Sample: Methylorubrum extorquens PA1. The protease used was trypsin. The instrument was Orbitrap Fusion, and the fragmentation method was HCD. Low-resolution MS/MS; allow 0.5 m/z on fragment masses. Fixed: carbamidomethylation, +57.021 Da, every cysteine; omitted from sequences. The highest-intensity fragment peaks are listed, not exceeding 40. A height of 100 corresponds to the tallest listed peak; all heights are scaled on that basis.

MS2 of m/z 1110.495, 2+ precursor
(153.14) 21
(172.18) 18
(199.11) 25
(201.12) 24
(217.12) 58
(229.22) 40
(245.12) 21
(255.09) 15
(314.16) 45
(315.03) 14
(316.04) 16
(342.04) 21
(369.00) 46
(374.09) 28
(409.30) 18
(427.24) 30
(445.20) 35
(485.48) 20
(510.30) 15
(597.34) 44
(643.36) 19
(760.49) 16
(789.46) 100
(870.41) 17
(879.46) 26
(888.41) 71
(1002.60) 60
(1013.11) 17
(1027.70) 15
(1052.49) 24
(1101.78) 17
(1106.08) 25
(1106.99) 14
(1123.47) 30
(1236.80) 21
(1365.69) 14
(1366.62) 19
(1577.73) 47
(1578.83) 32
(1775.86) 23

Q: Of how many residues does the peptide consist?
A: A total of 19 residues.

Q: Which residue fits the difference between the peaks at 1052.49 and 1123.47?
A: A difference of 70.98 is observed; it matches alanine (A), residue mass 71.04.

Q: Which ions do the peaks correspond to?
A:
| m/z | ion |
|---|---|
| 199.11 | b2-H2O |
| 217.12 | b2 |
| 314.16 | b3 |
| 409.30 | y3 |
| 427.24 | b4-H2O |
| 445.20 | b4 |
| 510.30 | y4 |
| 597.34 | y5 |
| 643.36 | b6 |
| 760.49 | y6 |
| 789.46 | y13++ |
| 879.46 | y15-H2O++ |
| 888.41 | y15++ |
| 1002.60 | y17++ |
| 1052.49 | y8 |
| 1101.78 | precursor-H2O++ |
| 1123.47 | y9 |
| 1236.80 | y10 |
| 1365.69 | y11 |
| 1577.73 | y13 |
| 1578.83 | y13 isotope |
| 1775.86 | y15 |

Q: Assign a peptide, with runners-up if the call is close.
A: TDPMPTPDELAEYYSTAYR
Assignment confidence: 0.99
Could also be: nothing close

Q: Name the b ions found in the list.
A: b2, b3, b4 and b6.

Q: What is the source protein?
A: Class I SAM-dependent methyltransferase (KEC54_08535, A0AAX3WLL0), residues 60 to 78; the same sequence is also encoded elsewhere (other genes: 1).

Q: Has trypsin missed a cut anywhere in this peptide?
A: No.

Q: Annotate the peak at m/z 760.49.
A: m/z 760.49 is labelled y6, which refers to the last 6 residues (YSTAYR), charge 1+.